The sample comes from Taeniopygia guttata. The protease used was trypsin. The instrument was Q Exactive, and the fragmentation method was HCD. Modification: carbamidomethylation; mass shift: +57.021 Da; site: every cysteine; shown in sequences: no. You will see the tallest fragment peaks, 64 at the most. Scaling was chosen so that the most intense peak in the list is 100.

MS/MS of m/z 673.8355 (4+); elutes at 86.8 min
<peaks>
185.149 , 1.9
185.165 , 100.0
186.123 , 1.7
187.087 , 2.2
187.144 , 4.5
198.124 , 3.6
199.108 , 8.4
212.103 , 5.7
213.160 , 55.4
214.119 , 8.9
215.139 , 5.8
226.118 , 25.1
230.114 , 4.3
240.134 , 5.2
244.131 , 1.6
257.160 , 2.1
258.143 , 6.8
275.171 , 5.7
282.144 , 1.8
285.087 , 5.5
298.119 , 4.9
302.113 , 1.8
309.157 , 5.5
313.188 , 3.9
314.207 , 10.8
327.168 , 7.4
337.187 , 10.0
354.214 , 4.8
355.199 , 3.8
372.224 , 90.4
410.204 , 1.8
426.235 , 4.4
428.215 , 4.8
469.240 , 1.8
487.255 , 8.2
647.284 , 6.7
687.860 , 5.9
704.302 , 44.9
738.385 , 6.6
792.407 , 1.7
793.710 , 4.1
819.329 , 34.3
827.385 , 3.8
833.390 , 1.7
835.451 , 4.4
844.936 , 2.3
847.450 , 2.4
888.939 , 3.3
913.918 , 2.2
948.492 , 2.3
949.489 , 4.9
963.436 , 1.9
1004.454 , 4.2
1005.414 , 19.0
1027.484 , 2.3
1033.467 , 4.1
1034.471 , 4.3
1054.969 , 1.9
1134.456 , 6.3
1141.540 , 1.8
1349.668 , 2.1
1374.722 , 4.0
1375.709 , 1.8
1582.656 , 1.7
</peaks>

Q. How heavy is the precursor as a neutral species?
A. 2691.313 Da = 4 × (m/z − 1.00728).

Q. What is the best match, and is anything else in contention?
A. VLTPTQVQHRPTSIEWDGCDPQK
Est. probability: 0.99
Runners-up: none close

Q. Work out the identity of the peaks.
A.
ion	m/z
a2	185.165
y3	372.224
b2	213.160
y6	704.302
y7	819.329
internal-PQ	226.118
y8	1005.414
b3	314.207
internal-TP	199.108
y4	487.255
internal-PTQ	327.168
y2-NH3	258.143
y5	647.284
y9	1134.456
internal-LT	215.139
internal-TQ-H2O	212.103
y2	275.171
internal-PTQ-H2O	309.157
y3-H2O	354.214
internal-TPTQ	428.215
internal-LT-CO	187.144
internal-PTQV	426.235
b15-H2O(2+)	835.451
internal-TQ	230.114
y20(3+)	793.710
y21(3+)	827.385
y3-NH3	355.199
internal-PQ-CO	198.124
y2-H2O	257.160
y4-H2O	469.240
y19(2+)	1141.540
internal-WD	302.113
y4(2+)	244.131

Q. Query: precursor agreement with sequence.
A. The m/z should be 673.8342 in theory, so the error is +2.0 ppm.

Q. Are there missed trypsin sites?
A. No site was missed.

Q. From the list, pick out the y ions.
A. y2, y3, y4, y5, y6, y7, y8, y9, y19, y20 and y21.

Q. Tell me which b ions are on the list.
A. b2 and b3.